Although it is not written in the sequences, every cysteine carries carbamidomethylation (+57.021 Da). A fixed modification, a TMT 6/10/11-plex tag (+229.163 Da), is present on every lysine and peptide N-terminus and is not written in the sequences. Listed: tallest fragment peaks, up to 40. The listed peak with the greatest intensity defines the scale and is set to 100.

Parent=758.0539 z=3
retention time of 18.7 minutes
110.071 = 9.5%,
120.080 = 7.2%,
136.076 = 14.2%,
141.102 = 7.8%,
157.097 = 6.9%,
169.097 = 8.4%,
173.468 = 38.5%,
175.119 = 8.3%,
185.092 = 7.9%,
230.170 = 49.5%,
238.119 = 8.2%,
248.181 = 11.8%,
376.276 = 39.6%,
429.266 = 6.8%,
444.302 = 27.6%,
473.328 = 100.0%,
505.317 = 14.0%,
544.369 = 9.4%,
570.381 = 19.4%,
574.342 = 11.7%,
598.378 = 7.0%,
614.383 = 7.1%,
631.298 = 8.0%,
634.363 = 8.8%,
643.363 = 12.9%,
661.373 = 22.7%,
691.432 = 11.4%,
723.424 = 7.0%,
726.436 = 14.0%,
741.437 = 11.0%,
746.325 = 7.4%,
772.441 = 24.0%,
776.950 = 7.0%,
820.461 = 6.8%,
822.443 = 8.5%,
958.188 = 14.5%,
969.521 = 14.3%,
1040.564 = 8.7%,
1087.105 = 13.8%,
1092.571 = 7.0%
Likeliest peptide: LTPGQQDAGSNDSPSDPK
How sure: probable
Modifications: only the fixed ones; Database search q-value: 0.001; Protein match: Enzyme regulator-like protein (CTHT_0010000, G0S0H1); Taxon: Chaetomium thermophilum; Residues the ladder does not order: L1-T2, P3-G4, Q6-D7, G9-S13, P14-D16
Ions assigned: 376.276 y(1) +K; 473.328 y(2) +P; 772.441 y(5) +PSD; 444.302 b(2) +LT; 598.378 b(4) +PG; 726.436 b(5) +Q; 969.521 b(7) +QD; 1040.564 b(8) +A; 570.381 a(4); 230.170 intact tag

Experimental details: The specimen is from Thermochaetoides thermophila. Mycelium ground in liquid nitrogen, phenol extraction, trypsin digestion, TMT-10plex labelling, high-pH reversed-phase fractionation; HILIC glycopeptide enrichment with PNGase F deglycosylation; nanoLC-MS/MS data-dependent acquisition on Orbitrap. The sample: strain: CGMCC 3.17990; material: mycelium; medium: CCM medium; time: 3 days growth; temperature: 30, 50 and 55 °C mixed in one TMT set; fraction: 2. Peptides were generated by digestion with trypsin. Acquired on Q Exactive Plus with HCD.